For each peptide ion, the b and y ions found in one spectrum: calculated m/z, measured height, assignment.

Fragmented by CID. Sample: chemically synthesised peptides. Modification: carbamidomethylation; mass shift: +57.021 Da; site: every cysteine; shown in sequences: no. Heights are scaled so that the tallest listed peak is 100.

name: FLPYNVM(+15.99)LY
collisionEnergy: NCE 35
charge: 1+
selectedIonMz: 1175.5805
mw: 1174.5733
moz: [358.213, 442.201, 521.276, 541.269, 635.319, 655.312, 734.387, 818.375, 881.423, 915.428, 994.507, 1028.512]
relInt: [0.1, 1.7, 1.1, 1.0, 1.7, 2.2, 29.6, 0.2, 13.7, 100.0, 29.7, 0.7]
ion: ["b3", "y3", "b4", "y4", "b5", "y5", "b6", "y6", "b7", "y7", "b8", "y8"]

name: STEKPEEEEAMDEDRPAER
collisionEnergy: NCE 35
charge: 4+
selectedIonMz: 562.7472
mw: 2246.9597
moz: [175.119, 188.103, 189.087, 210.122, 236.629, 248.465, 272.142, 304.162, 314.680, 318.130, 329.821, 336.664, 372.193, 373.501, 375.199, 397.180, 401.185, 436.715, 440.195, 446.225, 465.706, 472.251, 483.209, 494.228, 526.223, 530.227, 543.277, 559.748, 569.237, 595.267, 601.588, 625.263, 628.353, 631.266, 644.286, 648.942, 659.788, 672.320, 687.301, 720.983, 724.310, 743.379, 753.301, 788.831, 801.362, 810.815, 853.352, 872.422, 888.865, 901.879, 930.405, 937.391, 987.449, 1059.448, 1130.485, 1189.527, 1261.525]
relInt: [3.1, 0.2, 6.5, 0.3, 1.9, 0.3, 1.7, 0.5, 17.6, 1.5, 0.9, 1.5, 15.8, 6.0, 2.0, 3.9, 3.6, 34.0, 5.4, 3.6, 13.6, 9.7, 6.4, 32.0, 3.8, 19.4, 6.3, 0.2, 1.1, 100.0, 7.9, 1.1, 1.6, 4.3, 18.4, 1.6, 59.4, 5.1, 1.4, 21.0, 76.2, 4.6, 1.6, 4.6, 8.9, 0.7, 1.0, 1.5, 0.9, 16.0, 6.9, 0.4, 0.1, 1.9, 2.0, 0.1, 0.1]
ion: ["y1", "y3^2+", "b2", "y5^3+", "y4^2+", "y6^3+", "b5^2+", "y2", "y5^2+", "b3", "y8^3+", "b6^2+", "y6^2+", "y9^3+", "y3", "y10^3+", "b7^2+", "y7^2+", "y11^3+", "b4", "b8^2+", "y4", "y12^3+", "y8^2+", "y13^3+", "b9^2+", "b5", "y9^2+", "y14^3+", "y10^2+", "y15^3+", "b16^3+", "y5", "b11^2+", "y16^3+", "b17^3+", "y11^2+", "b6", "y17^3+", "y18^3+", "y12^2+", "y6", "b13^2+", "y13^2+", "b7", "b14^2+", "y14^2+", "y7", "b15^2+", "y15^2+", "b8", "b16^2+", "y8", "b9", "b10", "y10", "b11"]

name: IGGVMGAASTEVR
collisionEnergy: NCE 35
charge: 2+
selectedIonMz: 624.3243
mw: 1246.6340
moz: [175.119, 228.134, 274.187, 327.203, 367.196, 403.230, 458.243, 461.227, 504.278, 510.761, 515.265, 539.271, 567.782, 586.302, 591.310, 657.339, 662.347, 733.384, 744.371, 790.405, 845.419, 921.446, 974.461, 1020.514, 1073.530, 1077.536, 1134.557]
relInt: [0.9, 6.2, 11.4, 13.0, 1.0, 9.9, 17.6, 7.0, 30.2, 6.9, 9.2, 8.7, 15.9, 21.4, 61.2, 17.8, 50.8, 24.2, 11.3, 100.0, 5.7, 88.6, 8.7, 2.6, 8.0, 3.2, 3.4]
ion: ["y1", "b3", "y2", "b4", "y7^2+", "y3", "b5", "y9^2+", "y4", "y10^2+", "b6", "y11^2+", "y12^2+", "b7", "y5", "b8", "y6", "y7", "b9", "y8", "b10", "y9", "b11", "y10", "b12", "y11", "y12"]

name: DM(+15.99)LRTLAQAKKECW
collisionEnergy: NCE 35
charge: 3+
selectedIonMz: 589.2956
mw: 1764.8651
moz: [205.097, 263.070, 266.631, 317.155, 365.128, 373.697, 375.684, 376.154, 409.215, 411.202, 473.245, 475.232, 494.170, 508.763, 510.750, 532.255, 567.292, 617.816, 622.265, 633.302, 636.858, 695.867, 701.380, 746.387, 750.360, 752.409, 781.395, 817.424, 821.397, 825.926, 945.482, 949.456, 1016.519, 1020.493, 1133.577, 1144.614, 1234.625, 1272.709]
relInt: [19.9, 9.1, 1.8, 1.6, 26.6, 10.6, 7.4, 4.4, 24.8, 25.2, 25.0, 14.8, 11.2, 10.9, 32.4, 20.5, 15.7, 19.8, 43.4, 16.8, 20.7, 12.0, 47.1, 47.5, 68.6, 59.2, 100.0, 62.5, 72.4, 3.2, 18.2, 10.9, 18.5, 8.0, 0.4, 4.9, 0.3, 0.2]
ion: ["y1", "b2", "b4^2+", "b5^2+", "y2", "b6^2+", "y5^2+", "b3", "b7^2+", "y6^2+", "b8^2+", "y7^2+", "y3", "b9^2+", "y8^2+", "b4", "y9^2+", "y10^2+", "y4", "b5", "b11^2+", "y11^2+", "b12^2+", "b6", "y5", "y12^2+", "b13^2+", "b7", "y6", "y13^2+", "b8", "y7", "b9", "y8", "y9", "b10", "y10", "b11"]

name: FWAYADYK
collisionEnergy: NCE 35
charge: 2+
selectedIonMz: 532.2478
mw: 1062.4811
moz: [248.624, 310.176, 330.155, 334.155, 365.674, 405.192, 425.203, 458.714, 496.240, 568.255, 639.293, 659.304, 730.341, 754.320, 916.420, 917.383]
relInt: [0.1, 17.5, 0.1, 54.5, 0.1, 11.1, 2.0, 1.8, 6.8, 2.6, 1.2, 22.5, 100.0, 13.4, 5.0, 3.0]
ion: ["y4^2+", "y2", "y5^2+", "b2", "y6^2+", "b3", "y3", "y7^2+", "y4", "b4", "b5", "y5", "y6", "b6", "y7", "b7"]